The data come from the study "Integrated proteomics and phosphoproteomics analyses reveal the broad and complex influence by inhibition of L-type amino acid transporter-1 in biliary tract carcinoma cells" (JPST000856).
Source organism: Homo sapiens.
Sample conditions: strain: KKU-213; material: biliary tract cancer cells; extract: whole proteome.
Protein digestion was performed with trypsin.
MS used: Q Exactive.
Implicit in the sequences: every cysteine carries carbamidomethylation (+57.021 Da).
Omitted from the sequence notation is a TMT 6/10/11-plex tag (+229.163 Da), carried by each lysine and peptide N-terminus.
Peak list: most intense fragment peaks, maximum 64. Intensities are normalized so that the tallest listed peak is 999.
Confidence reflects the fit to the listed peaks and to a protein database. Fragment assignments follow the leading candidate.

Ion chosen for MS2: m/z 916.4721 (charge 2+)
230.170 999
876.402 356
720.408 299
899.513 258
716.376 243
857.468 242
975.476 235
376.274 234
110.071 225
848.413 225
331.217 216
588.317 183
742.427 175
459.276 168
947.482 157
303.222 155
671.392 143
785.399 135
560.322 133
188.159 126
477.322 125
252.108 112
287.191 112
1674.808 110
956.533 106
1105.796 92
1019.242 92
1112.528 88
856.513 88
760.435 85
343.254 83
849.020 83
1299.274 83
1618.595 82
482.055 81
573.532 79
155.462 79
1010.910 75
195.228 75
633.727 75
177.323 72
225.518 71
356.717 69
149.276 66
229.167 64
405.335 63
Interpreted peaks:
376.274 y(1)+
477.322 y(2)+
720.408 y(4)+
857.468 y(5)+
956.533 y(6)+
331.217 b(1)+
459.276 b(2)+
588.317 b(3)+
716.376 b(4)+
876.402 b(5)+
975.476 b(6)+
1112.528 b(7)+
303.222 a(1)+
560.322 a(3)+
848.413 a(5)+
947.482 a(6)+
252.108 internal HN
110.071 imm H
230.170 whole tag
Leading candidate: TQEQCVHNETK
Probability correct: 0.99
Modifications: only the fixed ones
Theoretical neutral mass: 1830.9300 Da
Explained intensity: 63%
Bonds covered: 9 of 10
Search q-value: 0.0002
Organism: Homo sapiens
Precursor neutral mass: 1830.930 Da
Residues whose order the peaks leave open: N8-E9